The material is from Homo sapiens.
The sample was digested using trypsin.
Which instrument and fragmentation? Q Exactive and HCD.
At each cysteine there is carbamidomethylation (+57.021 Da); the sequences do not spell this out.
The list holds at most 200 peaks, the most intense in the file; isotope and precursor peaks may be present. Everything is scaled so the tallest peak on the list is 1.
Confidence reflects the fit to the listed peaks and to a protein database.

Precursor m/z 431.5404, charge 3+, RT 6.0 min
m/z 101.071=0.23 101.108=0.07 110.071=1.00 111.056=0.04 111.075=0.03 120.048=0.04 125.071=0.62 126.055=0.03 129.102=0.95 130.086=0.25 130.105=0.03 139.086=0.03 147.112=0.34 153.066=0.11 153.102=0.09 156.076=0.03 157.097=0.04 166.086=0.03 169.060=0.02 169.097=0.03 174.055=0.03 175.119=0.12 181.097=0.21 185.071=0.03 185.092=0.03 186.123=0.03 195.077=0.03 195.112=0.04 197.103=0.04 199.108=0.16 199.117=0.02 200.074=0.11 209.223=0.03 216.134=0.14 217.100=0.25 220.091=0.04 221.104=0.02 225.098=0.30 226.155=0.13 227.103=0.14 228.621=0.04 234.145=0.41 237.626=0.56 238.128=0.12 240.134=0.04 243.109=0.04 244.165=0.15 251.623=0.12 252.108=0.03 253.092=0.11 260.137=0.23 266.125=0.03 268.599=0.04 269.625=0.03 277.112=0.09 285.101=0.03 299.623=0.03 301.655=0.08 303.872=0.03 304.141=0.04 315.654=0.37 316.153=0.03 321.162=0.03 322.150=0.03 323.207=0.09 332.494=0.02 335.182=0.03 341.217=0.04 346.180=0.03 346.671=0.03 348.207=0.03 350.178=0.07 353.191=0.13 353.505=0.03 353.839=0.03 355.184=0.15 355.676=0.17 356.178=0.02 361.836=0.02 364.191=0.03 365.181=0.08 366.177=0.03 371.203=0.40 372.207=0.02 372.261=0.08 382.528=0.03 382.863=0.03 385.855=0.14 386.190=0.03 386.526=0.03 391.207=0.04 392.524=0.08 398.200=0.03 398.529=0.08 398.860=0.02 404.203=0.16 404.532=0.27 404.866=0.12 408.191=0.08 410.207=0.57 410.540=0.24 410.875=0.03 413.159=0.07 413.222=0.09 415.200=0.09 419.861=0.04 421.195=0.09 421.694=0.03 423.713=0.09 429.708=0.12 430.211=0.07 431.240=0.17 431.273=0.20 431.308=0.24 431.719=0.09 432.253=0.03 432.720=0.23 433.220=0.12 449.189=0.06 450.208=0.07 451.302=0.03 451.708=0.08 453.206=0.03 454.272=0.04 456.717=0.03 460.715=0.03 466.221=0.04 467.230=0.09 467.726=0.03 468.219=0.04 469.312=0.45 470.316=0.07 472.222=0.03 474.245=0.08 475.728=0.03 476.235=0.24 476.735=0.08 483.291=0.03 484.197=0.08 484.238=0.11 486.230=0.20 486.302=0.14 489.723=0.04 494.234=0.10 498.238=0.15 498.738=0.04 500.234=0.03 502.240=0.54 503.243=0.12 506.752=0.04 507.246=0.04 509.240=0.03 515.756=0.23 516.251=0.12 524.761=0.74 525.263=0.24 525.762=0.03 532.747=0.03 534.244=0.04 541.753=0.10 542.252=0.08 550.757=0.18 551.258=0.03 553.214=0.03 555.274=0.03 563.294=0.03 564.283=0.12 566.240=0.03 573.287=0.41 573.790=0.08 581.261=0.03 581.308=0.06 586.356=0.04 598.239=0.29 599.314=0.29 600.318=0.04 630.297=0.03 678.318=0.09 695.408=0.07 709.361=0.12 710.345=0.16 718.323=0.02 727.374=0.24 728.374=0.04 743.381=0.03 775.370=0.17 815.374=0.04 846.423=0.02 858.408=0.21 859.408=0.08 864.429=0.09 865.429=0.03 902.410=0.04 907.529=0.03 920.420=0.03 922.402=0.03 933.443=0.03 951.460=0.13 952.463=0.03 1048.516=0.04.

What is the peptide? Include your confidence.
1. M(+15.99)PPSHQLDHSK (99%)

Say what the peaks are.
147.112 = y1 | 234.145 = y2 | 371.203 = y3 | 486.230 = y4 | 599.314 = y5 | 727.374 = y6 | 364.191 = y6++ | 864.429 = y7 | 951.460 = y8 | 476.235 = y8++ | 1048.516 = y9 | 524.761 = y9++ | 350.178 = y9+++ | 573.287 = y10++ | 382.528 = y10+++ | 566.240 = b5 | 922.402 = b8 | 129.102 = y1-H2O | 130.086 = y1-NH3 | 216.134 = y2-H2O | 353.191 = y3-H2O | 468.219 = y4-H2O | 581.308 = y5-H2O | 709.361 = y6-H2O | 710.345 = y6-NH3 | 355.184 = y6-H2O++ | 355.676 = y6-NH3++ | 846.423 = y7-H2O | 423.713 = y7-H2O++ | 933.443 = y8-H2O | 467.230 = y8-H2O++ | 515.756 = y9-H2O++ | 516.251 = y9-NH3++ | 564.283 = y10-H2O++ | 181.097 = b2-CH4SO | 365.181 = b4-CH4SO | 502.240 = b5-CH4SO | 630.297 = b6-CH4SO | 743.381 = b7-CH4SO | 858.408 = b8-CH4SO | 120.048 = a1 | 217.100 = a2 | 410.207 = p-CH4SO+++ | 304.141 = internal PSH-H2O | 322.150 = internal PSH | 366.177 = internal LDH | 450.208 = internal PSHQ | 453.206 = internal LDHS | 494.234 = internal HQLD | 563.294 = internal PSHQL | 678.318 = internal PSHQLD | 101.071 = immonium Q | 101.108 = immonium K | 110.071 = immonium H | 111.075 = immonium H isotope | 130.105 = y1-H2O isotope | 356.178 = y6-NH3++ isotope | 372.207 = y3 isotope | 382.863 = y10+++ isotope | 410.540 = p-CH4SO+++ isotope | 410.875 = p-CH4SO+++ 2nd isotope | 476.735 = y8++ isotope | 503.243 = b5-CH4SO isotope | 525.263 = y9++ isotope | 525.762 = y9++ 2nd isotope | 573.790 = y10++ isotope | 600.318 = y5 isotope | 728.374 = y6 isotope | 859.408 = b8-CH4SO isotope | 865.429 = y7 isotope | 952.463 = y8 isotope